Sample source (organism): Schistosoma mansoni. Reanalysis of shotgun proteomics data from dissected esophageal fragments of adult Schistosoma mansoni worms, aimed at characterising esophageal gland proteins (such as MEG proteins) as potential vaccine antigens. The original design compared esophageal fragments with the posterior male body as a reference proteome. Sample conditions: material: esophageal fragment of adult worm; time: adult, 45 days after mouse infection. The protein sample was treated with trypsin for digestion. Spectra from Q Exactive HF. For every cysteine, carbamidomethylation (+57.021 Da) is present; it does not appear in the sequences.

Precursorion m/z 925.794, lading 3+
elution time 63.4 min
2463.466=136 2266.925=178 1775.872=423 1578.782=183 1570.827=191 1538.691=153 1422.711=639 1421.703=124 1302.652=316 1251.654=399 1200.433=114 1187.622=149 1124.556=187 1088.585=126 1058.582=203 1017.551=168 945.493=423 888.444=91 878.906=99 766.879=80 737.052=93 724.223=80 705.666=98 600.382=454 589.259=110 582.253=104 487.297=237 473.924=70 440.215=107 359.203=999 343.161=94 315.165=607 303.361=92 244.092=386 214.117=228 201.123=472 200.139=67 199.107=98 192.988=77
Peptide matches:
1) TVNVDQLTEPTFQDELTEDIKPSR: fairly confident, 90%
Calculated monoisotopic mass: 2774.3610 Da; Bond coverage: 10 of 23; Neutral mass: 2774.360 Da
Fragment ions: 199.107 internal PT, 201.123 b2, 214.117 internal VN, 244.092 internal DQ, 315.165 b3, 343.161 internal VDQ, 359.203 y3, 487.297 y4, 589.259 internal PTFQD, 600.382 y5, 888.444 y15^2+, 945.493 y8, 1058.582 y9, 1187.622 y10, 1302.652 y11, 1775.872 y15